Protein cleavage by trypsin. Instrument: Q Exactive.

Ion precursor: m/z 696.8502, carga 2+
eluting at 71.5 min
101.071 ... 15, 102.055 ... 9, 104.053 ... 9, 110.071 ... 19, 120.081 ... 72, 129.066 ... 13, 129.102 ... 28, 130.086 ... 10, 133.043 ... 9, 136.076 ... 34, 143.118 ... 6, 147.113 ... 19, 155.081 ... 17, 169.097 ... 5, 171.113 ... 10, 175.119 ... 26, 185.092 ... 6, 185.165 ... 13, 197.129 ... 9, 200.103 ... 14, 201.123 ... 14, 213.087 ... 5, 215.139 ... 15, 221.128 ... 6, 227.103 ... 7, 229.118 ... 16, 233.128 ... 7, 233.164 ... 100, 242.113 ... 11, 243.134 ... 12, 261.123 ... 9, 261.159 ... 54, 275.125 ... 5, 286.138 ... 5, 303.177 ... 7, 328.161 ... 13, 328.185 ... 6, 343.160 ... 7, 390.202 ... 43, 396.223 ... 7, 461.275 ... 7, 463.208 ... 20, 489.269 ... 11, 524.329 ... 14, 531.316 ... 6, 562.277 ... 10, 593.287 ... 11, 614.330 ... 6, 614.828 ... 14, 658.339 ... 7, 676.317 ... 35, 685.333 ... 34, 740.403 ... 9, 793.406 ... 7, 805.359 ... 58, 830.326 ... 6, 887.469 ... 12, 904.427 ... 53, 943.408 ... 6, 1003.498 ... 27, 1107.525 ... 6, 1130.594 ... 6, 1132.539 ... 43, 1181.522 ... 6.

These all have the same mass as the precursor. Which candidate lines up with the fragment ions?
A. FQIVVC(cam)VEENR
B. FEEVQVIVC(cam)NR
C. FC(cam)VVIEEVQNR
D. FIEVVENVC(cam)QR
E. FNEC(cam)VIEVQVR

FIEVVENVC(cam)QR, choice D. Count the b and y ions that match: 1 for A, 1 for B, 2 for C, 12 for D and 1 for E.

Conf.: 0.99
Labelled peaks:
m/z 175.119: y1
m/z 303.177: y2
m/z 463.208: y3
m/z 562.277: y4
m/z 676.317: y5
m/z 805.359: y6
m/z 904.427: y7
m/z 1003.498: y8
m/z 1132.539: y9
m/z 261.159: b2
m/z 390.202: b3
m/z 489.269: b4
m/z 233.164: a2
m/z 461.275: a4
m/z 201.123: int. EV-28
m/z 215.139: int. IE-28
m/z 229.118: int. EV
m/z 243.134: int. IE
m/z 328.185: int. EVV
m/z 343.160: int. VEN
m/z 101.071: imm(Q)
m/z 102.055: imm(E)
m/z 120.081: imm(F)
m/z 133.043: imm(C(cam))